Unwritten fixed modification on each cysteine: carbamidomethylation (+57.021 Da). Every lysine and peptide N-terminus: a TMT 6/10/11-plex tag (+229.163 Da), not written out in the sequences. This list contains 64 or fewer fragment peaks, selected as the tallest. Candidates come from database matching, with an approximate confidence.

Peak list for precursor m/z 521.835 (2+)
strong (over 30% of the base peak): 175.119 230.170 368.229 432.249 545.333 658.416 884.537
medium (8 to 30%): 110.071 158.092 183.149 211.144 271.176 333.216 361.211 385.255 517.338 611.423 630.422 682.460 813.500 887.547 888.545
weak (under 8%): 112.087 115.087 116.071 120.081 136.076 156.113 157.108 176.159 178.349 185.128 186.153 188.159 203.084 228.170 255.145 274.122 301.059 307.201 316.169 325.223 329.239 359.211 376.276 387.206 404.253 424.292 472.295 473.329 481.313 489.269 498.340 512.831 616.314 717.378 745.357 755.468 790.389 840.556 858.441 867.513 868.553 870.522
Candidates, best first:
1) MALLPLR (confidence 50%)
2) MALLPIR (confidence 50%)
These differ only by I and L, which have the same mass.
Interpreted peaks for the leading candidate:
b3 545.33
b4 658.42
y1 175.12
y3-NH3 368.23
b2 432.25
whole tag 230.17
y6 682.46
int(LP-CO) 183.15
b1 361.21
y3 385.26
int(LP) 211.14
a3 517.34
y2-NH3 271.18
y5 611.42
a1 333.22
y1-NH3 158.09
a4 630.42
y4 498.34
a2 404.25
y4-NH3 481.31
b6 868.55
b5 755.47
imm R-NH3 112.09
a6 840.56
int(AL) 185.13
precursor-H2O++ 512.83
y1-H2O 157.11

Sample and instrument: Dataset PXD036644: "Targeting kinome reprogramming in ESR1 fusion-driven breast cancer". Species listed for the study: Homo sapiens and Mus musculus. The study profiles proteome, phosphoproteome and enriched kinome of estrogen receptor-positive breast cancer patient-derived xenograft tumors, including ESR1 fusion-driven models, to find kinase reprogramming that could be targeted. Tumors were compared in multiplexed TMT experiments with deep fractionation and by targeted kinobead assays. Recorded for this sample: material: patient-derived xenograft tumor; clinical group: ER-positive breast cancer; fraction: 05. The digesting enzyme was trypsin. Data were collected with HCD fragmentation on LTQ Orbitrap.